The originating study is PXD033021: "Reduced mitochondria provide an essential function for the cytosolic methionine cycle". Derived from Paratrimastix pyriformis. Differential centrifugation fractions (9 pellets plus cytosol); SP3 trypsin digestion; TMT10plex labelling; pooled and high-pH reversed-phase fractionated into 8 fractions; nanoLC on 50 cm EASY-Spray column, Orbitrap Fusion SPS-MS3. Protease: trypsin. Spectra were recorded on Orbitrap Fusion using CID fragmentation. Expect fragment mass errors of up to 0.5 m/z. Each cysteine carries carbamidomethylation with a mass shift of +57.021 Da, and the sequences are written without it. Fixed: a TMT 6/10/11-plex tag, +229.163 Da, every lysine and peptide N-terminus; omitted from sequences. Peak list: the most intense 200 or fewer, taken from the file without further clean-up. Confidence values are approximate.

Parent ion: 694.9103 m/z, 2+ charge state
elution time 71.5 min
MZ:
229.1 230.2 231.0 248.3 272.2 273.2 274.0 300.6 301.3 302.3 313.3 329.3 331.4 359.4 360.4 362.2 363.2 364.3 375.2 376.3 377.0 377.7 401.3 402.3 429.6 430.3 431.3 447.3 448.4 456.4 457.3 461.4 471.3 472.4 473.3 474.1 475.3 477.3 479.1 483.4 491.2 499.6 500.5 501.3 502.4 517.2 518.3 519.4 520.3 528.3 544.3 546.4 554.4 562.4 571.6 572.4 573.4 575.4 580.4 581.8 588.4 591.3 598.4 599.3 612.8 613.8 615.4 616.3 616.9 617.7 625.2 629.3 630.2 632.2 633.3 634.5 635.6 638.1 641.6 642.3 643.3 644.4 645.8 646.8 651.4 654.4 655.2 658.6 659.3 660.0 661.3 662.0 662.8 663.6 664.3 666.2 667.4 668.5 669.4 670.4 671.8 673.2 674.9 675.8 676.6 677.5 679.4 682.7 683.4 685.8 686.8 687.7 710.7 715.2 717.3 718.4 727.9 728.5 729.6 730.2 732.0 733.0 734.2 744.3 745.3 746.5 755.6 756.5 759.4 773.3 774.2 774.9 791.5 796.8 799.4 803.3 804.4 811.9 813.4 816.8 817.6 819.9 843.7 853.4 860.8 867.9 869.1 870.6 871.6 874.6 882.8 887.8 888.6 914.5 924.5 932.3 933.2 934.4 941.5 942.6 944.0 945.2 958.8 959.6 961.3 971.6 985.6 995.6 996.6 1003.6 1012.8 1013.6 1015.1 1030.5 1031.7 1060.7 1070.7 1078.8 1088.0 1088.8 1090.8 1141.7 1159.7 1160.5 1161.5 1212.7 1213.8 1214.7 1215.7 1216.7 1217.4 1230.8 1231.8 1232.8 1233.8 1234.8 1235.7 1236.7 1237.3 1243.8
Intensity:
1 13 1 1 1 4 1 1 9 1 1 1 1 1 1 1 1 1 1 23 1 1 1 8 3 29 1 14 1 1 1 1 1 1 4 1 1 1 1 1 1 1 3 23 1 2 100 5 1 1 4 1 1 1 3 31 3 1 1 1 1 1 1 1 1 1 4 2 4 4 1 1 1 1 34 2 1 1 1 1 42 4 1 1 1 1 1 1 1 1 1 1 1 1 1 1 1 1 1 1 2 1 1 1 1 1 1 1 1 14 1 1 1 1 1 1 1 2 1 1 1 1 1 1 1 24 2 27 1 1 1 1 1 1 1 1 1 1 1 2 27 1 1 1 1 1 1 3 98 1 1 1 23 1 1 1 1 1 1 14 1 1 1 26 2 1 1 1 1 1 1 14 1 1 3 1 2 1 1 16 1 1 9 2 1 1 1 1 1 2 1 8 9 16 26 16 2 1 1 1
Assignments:
mz,ion
376.3,y1 +K
447.3,y2 +A
518.3,y3 +A
633.3,y4 +D
746.5,y5 +I
817.6,y6 +A
888.6,y7 +A
959.6,y8 +A
1088.8,y9 +E
301.3,b1 +A
430.3,b2 +E
501.3,b3 +A
572.4,b4 +A
643.3,b5 +A
756.5,b6 +I
871.6,b7 +D
942.6,b8 +A
1013.6,b9 +A
500.5,y3-18
870.6,y7-18
273.2,a1
402.3,a2
473.3,a3
544.3,a4
685.8,prec-18^2+
431.3,b2 isotope
448.4,y2 isotope
502.4,b3 isotope
519.4,y3 isotope
573.4,b4 isotope
634.5,y4 isotope
644.4,b5 isotope
Top hit: AEAAAIDAAK [near certain]
Mods: only the fixed ones | Elemental formula: C55[13C]8H107N13[15N]2O19 | Theoretical neutral mass: 1387.8077 Da | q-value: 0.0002 | Protein's organism: Paratrimastix pyriformis | Order taken from the database: none